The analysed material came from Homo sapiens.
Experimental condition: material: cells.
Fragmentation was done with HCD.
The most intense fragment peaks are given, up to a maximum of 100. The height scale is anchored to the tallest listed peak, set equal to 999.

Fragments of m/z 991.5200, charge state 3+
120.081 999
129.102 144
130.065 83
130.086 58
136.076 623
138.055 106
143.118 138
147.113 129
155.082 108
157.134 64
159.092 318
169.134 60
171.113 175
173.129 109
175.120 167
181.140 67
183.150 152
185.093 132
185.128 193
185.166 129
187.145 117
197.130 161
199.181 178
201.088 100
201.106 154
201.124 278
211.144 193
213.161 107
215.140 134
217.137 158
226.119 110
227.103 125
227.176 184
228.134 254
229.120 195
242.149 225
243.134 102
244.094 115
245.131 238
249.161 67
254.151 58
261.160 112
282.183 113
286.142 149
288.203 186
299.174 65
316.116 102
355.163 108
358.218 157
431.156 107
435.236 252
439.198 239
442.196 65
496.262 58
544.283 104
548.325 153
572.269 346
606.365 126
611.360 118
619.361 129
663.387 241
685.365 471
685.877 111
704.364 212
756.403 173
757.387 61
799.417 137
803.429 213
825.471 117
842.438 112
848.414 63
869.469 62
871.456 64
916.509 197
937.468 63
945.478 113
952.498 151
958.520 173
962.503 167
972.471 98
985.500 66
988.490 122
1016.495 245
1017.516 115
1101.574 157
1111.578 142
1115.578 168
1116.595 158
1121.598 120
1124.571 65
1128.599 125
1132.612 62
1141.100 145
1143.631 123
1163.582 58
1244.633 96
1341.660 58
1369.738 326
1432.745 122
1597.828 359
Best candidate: MLIVSDIEDVFIPMPENLLVNLNESK
ID confidence: highly likely, 90%
Monoisotopic mass: 2971.5286 Da | Share of listed intensity explained: 29% | Measured neutral mass: 2971.538 Da | Residues whose order the peaks leave open: M1-L2, V4-D9, F11-I12, P13-M14, P15-E16, N17-L18, N21-S25
Marked peaks:
147.113 → y1
704.364 → y6
803.429 → y7
916.509 → y8
1143.631 → y10
1369.738 → y12
685.365 → y12²⁺
1597.828 → y14
799.417 → y14²⁺
245.131 → b2
358.218 → b3
1016.495 → b9
1115.578 → b10
129.102 → y1-H2O
130.086 → y1-NH3
1244.633 → b11-H2O
217.137 → a2
985.500 → precursor-H2O³⁺
120.081 → Imm-F